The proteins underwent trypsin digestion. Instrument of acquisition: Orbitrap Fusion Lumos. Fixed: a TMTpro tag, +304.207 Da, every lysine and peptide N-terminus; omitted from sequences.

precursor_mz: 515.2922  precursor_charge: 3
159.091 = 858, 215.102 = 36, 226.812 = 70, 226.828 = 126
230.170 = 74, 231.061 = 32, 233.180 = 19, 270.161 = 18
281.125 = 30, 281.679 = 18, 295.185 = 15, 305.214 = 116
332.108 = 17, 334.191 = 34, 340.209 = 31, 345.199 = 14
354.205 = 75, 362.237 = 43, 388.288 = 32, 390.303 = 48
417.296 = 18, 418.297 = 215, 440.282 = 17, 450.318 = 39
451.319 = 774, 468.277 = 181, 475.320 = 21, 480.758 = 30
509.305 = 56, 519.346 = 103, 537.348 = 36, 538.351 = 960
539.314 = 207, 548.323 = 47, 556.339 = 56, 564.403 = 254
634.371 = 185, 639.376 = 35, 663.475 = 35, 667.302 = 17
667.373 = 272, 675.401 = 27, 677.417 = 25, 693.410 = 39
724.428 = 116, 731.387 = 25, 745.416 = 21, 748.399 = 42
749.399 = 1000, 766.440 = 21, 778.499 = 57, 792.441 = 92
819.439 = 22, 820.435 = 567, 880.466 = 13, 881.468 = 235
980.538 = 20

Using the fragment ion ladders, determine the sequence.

Precursor m/z 515.2922, charge 3+, neutral mass 1542.855 Da.

y fragments, read from the C-terminus, starting with one water and one proton (19.018):
y1 451.319: +432.301 = K(+304.21)
y2 538.351: +87.032 = S
y3 724.428: +186.077 = W
From the final y ion to the whole peptide (MH+): 819.43 = a gap, not read here

b ions, from the N-terminus, starting at a proton (1.007):
b1 418.297: +417.290 = L/I with the terminal +304.21
b2 519.346: +101.049 = T
b3 634.371: +115.025 = D
b4 749.399: +115.028 = D
b5 820.435: +71.036 = A
Going from the last b ion to the whole peptide (MH+ minus water): 705.42 = a gap, not read here

We match the spectrum to LTDDAWSK, calculated mass 1542.854 Da. Caveat: nothing in these steps tells L from I.

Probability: 99%
Peak identities: b4 = 749.399 | y2 = 538.351 | imm(W) = 159.091 | y1 = 451.319 | b5 = 820.435 | b1 = 418.297 | b3 = 634.371 | intact tag = 305.214 | y3 = 724.428 | b2 = 519.346 | a5 = 792.441 | y3-NH3²⁺ = 354.205 | a1 = 390.303 | int DD = 231.061 | b4-H2O = 731.387 | int TDD = 332.108
Looks chimeric with: YAQVDVIK (3+, m/z 515.32): b2 = 539.314 | y2 = 564.403 | y3 = 663.475 | b3 = 667.373 | b4 = 766.440 | y4 = 778.499 | b5 = 881.468 | b6 = 980.538